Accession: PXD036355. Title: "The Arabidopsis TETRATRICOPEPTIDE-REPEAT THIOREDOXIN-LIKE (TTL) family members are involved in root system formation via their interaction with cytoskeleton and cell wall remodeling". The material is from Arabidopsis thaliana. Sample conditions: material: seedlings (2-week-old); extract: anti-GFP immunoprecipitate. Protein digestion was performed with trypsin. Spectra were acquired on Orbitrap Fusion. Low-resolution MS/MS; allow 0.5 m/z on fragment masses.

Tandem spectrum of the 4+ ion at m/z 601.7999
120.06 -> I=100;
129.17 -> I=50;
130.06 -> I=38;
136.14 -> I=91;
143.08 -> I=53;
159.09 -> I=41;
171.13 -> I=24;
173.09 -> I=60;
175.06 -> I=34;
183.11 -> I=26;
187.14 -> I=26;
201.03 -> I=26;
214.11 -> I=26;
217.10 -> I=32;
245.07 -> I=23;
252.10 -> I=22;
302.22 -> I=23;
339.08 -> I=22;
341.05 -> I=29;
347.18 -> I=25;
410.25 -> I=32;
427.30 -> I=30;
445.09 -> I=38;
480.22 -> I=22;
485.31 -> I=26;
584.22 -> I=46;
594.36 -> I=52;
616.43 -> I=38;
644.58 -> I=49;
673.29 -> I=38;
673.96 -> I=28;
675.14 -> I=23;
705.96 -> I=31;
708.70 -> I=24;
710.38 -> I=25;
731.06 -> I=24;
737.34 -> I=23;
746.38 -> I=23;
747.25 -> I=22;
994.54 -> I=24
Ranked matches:
- [Carbamidomethyl]-QTSAPFGLEAGTAFELKEEGHK	weak, 40%
- anything else	weak, 60%
Matched peaks: 341.05 [y3], 171.13 [y3++], 485.31 [y8++], 594.36 [y10++], 673.29 [y12++], 708.70 [y13++], 445.09 [b4], 746.38 [b7], 129.17 [y1-H2O], 710.38 [y6-NH3], 427.30 [b4-H2O], 644.58 [y11++ or b13++], 120.06 [imm. F]